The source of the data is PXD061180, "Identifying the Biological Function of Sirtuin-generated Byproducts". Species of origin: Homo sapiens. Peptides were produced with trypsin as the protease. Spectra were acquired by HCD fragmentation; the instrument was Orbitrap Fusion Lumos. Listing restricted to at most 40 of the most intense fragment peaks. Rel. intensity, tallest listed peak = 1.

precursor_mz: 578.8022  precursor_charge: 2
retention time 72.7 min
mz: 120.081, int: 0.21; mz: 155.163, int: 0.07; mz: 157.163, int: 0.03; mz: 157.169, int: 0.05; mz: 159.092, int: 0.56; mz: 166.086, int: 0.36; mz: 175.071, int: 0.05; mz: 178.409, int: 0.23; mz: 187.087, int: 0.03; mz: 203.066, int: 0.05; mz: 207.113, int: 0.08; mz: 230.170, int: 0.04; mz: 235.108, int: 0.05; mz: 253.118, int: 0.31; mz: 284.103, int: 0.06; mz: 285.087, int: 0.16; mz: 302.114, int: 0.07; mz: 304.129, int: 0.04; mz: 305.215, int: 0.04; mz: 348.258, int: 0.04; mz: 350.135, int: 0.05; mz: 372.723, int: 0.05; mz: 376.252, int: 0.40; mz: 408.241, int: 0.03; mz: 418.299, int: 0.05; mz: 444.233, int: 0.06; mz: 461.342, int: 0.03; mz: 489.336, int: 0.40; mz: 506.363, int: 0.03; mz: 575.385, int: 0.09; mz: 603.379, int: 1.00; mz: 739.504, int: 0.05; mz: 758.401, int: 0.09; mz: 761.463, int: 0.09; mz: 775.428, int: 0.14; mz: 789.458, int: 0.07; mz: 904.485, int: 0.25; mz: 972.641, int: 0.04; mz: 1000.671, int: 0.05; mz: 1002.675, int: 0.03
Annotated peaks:
m/z 120.081: imm. F
m/z 159.092: imm. W
m/z 166.086: y(1)
m/z 175.071: int(DS-CO)
m/z 203.066: int(DS)
m/z 235.108: y(2)-H2O
m/z 253.118: y(2)
m/z 302.114: int(WD)
m/z 305.215: tag ion
m/z 348.258: a(1)
m/z 350.135: y(3)-H2O
m/z 376.252: b(1)
m/z 461.342: a(2)
m/z 489.336: b(2)
m/z 575.385: a(3)
m/z 603.379: b(3)
m/z 761.463: a(4)
m/z 789.458: b(4)
m/z 904.485: b(5)
Proposed sequence: [TMTpro]-ALNWDSF - near certain, 99%
PTMs: a TMTpro tag on the N-terminus
Precursor error: +1.2 ppm
Matched intensity: 75%
Species: Homo sapiens
Measured neutral mass: 1155.590 Da
Termini: one end was not made by the enzyme